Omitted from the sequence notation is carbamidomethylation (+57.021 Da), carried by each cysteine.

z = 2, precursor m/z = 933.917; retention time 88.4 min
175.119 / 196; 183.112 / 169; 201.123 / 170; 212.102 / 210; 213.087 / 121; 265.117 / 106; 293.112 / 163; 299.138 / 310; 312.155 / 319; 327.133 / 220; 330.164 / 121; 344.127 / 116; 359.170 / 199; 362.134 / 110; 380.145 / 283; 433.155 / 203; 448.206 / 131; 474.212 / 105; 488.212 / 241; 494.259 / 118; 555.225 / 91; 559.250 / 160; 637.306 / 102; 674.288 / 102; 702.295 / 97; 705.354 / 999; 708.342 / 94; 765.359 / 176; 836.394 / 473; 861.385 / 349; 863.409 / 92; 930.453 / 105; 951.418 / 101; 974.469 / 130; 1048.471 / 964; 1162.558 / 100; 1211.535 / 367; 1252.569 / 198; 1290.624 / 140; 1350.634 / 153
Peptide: LSEYYYPDMPNFEAK, secure
Modifications: none
Calculated monoisotopic mass: 1865.8182 Da
Share of listed intensity explained: 71%
Bonds covered: 8 of 14
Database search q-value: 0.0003
Neutral mass: 1865.819 Da
Stretches of unproven order: L1-S2, P10-N11, F12-K15
Peak annotations:
175.119 / 196 <none>; 183.112 / 169 <b2-H2O>; 201.123 / 170 <b2>; 212.102 / 210 <PN internal>; 213.087 / 121 <PD internal>; 265.117 / 106 <EY-CO internal>; 293.112 / 163 <EY internal>; 299.138 / 310 <YY-CO internal>; 312.155 / 319 <b3-H2O>; 327.133 / 220 <YY internal>; 330.164 / 121 <b3>; 344.127 / 116 <PDM internal>; 359.170 / 199 <PNF internal>; 362.134 / 110 <SEY-H2O internal>; 380.145 / 283 <SEY internal>; 433.155 / 203 <none>; 448.206 / 131 <none>; 474.212 / 105 <none>; 488.212 / 241 <PNFE internal>; 494.259 / 118 <y4>; 555.225 / 91 <PDMPN internal>; 559.250 / 160 <PNFEA internal>; 637.306 / 102 <none>; 674.288 / 102 <none>; 702.295 / 97 <none>; 705.354 / 999 <y6>; 708.342 / 94 <none>; 765.359 / 176 <none>; 836.394 / 473 <y7>; 861.385 / 349 <none>; 863.409 / 92 <none>; 930.453 / 105 <none>; 951.418 / 101 <y8>; 974.469 / 130 <none>; 1048.471 / 964 <y9>; 1162.558 / 100 <none>; 1211.535 / 367 <y10>; 1252.569 / 198 <none>; 1290.624 / 140 <none>; 1350.634 / 153 <none>

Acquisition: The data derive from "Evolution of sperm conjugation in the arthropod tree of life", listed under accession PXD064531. Sample details: organism: Cuerna striata; material: spermatostyles (pooled from several males); extract: SDS-PAGE gel slice, in-gel tryptic digest; fraction: gel slice 4. Digestion: trypsin. The experiment used Orbitrap Fusion Lumos as its mass spectrometer.